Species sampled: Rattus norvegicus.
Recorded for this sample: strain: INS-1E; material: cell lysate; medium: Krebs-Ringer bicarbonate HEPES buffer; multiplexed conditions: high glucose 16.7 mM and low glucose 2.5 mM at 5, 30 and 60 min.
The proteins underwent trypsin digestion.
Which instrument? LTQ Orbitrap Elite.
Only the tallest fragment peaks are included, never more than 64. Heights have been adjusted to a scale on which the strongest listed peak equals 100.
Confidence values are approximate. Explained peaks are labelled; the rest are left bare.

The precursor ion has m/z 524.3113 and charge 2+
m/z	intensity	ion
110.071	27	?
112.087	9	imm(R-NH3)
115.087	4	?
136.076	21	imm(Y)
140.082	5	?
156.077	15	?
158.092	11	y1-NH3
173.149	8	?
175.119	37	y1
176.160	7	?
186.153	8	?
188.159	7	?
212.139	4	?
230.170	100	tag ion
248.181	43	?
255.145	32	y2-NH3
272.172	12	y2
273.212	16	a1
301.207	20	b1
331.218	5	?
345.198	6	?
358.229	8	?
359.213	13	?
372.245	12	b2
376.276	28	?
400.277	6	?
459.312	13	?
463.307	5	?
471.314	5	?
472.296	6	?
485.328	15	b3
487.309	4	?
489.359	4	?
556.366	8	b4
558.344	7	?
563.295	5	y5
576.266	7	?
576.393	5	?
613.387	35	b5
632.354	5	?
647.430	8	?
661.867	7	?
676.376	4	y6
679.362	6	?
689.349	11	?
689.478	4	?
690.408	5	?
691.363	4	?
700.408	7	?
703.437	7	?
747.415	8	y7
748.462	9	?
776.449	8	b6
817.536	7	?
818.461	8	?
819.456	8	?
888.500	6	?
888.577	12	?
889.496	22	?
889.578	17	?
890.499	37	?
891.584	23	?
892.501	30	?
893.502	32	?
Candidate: [+229.1629]-AALAGYPR
Match confidence: 99%
Chemical formula: C45[13C]4H79N12[15N]O12
Share of listed intensity explained: 40%
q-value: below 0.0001
Protein match: Platelet-activating factor acetylhydrolase IB subunit alpha1 (Pafah1b3, O35263)
Residues: 162-169
Species: Rattus norvegicus
Measured neutral mass: 1046.608 Da
Order not shown by the fragments: none